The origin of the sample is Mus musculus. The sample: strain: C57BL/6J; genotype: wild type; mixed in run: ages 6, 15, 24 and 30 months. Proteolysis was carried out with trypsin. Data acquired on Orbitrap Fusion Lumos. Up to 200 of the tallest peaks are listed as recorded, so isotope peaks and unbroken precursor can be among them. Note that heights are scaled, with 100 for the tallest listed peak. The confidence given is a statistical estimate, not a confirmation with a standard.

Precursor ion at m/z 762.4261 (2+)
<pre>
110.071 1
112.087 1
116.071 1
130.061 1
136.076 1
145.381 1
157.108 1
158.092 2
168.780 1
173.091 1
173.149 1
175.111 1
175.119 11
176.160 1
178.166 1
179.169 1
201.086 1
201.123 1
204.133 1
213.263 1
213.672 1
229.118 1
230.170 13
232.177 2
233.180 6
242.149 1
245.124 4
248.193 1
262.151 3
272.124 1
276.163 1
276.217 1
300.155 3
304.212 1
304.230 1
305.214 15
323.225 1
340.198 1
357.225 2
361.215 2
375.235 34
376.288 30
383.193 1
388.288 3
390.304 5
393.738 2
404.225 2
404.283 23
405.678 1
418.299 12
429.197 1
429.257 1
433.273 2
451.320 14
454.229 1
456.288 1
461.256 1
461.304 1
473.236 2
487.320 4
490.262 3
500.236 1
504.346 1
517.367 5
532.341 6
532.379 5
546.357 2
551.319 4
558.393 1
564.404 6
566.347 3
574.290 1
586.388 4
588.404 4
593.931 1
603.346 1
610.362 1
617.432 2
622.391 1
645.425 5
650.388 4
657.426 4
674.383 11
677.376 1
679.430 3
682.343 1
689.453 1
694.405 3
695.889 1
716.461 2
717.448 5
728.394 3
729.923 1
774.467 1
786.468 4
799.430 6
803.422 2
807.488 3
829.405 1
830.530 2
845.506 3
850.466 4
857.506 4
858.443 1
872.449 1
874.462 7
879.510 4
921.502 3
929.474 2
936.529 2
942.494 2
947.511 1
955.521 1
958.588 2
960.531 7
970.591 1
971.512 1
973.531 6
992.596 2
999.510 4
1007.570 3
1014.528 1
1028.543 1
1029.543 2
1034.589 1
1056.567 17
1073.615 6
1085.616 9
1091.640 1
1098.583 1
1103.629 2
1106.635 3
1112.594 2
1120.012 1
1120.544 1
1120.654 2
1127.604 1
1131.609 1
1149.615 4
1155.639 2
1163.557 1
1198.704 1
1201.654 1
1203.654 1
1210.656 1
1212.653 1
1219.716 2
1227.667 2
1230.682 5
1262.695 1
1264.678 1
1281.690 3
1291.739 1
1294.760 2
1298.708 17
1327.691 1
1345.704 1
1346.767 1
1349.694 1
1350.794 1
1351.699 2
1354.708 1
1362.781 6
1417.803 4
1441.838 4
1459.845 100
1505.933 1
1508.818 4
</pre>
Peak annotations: 175.119 y1, 262.151 y2, 375.235 y3, 490.262 y4, 603.346 y5, 674.383 y6, 803.422 y7, 874.462 y8, 973.531 y9, 404.283 b1, 551.319 b2, 650.388 b3, 850.466 b5, 921.502 b6, 1034.589 b7, 1149.615 b8, 1262.695 b9, 157.108 y1-H2O, 158.092 y1-NH3, 245.124 y2-NH3, 357.225 y3-H2O, 473.236 y4-NH3, 955.521 y9-H2O, 1056.567 y10-CH4SO, 487.320 b2-CH4SO, 586.388 b3-CH4SO, 657.426 b4-CH4SO, 786.468 b5-CH4SO, 857.506 b6-CH4SO, 970.591 b7-CH4SO, 1085.616 b8-CH4SO, 1131.609 b8-H2O, 1198.704 b9-CH4SO, 376.288 a1, 622.391 a3, 272.124 internal AEA, 300.155 internal VAE, 429.197 internal EALD, 112.087 Imm-R-NH3, 305.214 whole tag
Candidates, best first: {"[TMTpro]-VM[Oxidation]VAEALDISR": "99%"}
Mods: a TMTpro tag on the N-terminus and oxidation on M2 | Formula: C59[13C]7H115N15[15N]2O21S | Mass error: +1.8 ppm | Matched intensity: 38% | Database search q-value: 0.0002 | Taxon: Mus musculus | Neutral mass: 1522.838 Da | Residues whose order the peaks leave open: none